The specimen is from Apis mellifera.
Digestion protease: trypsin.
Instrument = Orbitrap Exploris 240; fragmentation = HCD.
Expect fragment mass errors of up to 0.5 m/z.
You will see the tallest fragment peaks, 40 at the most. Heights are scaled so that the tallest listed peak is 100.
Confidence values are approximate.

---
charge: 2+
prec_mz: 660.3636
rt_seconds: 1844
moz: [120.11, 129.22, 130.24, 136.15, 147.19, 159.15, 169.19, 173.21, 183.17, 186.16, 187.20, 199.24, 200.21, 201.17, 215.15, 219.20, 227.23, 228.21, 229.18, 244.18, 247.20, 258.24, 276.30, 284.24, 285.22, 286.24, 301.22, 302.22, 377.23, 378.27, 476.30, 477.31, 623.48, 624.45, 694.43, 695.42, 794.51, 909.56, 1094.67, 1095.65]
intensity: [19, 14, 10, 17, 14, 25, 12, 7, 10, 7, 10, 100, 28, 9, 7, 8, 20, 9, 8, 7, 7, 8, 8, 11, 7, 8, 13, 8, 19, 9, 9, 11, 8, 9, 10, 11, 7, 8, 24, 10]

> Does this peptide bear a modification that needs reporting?
No, none.

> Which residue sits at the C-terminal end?
K, that is, lysine.

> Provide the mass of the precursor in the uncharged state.
Multiplying (m/z − 1.00728) by 2 gives a neutral mass of 1318.713 Da.

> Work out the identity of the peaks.
y1 147.19; y2 276.30; y3 377.23; y4 476.30; y5 623.48; y6 694.43; b2 227.23; b3 284.24; y1-H2O 129.22; y2-H2O 258.24; a2 199.24; Imm-F 120.11

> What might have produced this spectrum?
1. LIGQDVAFVTEK	99%

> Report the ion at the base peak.
The signal at m/z 199.24 corresponds to a2, namely the first 2 residues (LI), charge 1+, minus CO.